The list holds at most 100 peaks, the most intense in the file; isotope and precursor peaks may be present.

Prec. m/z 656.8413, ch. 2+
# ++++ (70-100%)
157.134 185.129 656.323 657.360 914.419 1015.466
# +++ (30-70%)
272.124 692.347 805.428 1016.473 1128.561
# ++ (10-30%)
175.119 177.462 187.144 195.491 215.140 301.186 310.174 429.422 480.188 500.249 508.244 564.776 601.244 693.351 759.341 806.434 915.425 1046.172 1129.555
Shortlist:
1. LALTGVEEHTDK, very likely
Modified residues: none
Chemical formula: C56H93N15O21
Error: +0.8 ppm
Share of listed intensity explained: 55%
Backbone bonds with an ion: 4 of 11
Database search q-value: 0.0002
Neutral mass: 1311.668 Da
Order not shown by the fragments: L1-A2, G5-E8, H9-K12
Peak labels: 157.134 a2, 185.129 b2, 187.144 int(LT-CO), 215.140 int(LT), 500.249 y4, 508.244 y9++, 564.776 y10++, 914.419 y8, 915.425 y8 iso1, 1015.466 y9, 1016.473 y9 iso1, 1128.561 y10, 1129.555 y10 iso1

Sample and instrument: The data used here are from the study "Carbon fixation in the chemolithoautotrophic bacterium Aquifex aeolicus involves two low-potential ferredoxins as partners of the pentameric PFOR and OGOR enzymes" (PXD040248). The sample under study is from Aquifex aeolicus. Sample conditions: strain: VF5; material: cells; medium: SME mineral medium with thiosulfate under H2/CO2; time: late exponential phase; extract: total protein extract (5% SDS), S-Trap digestion. enzyme=trypsin. Acquired on Q Exactive with HCD.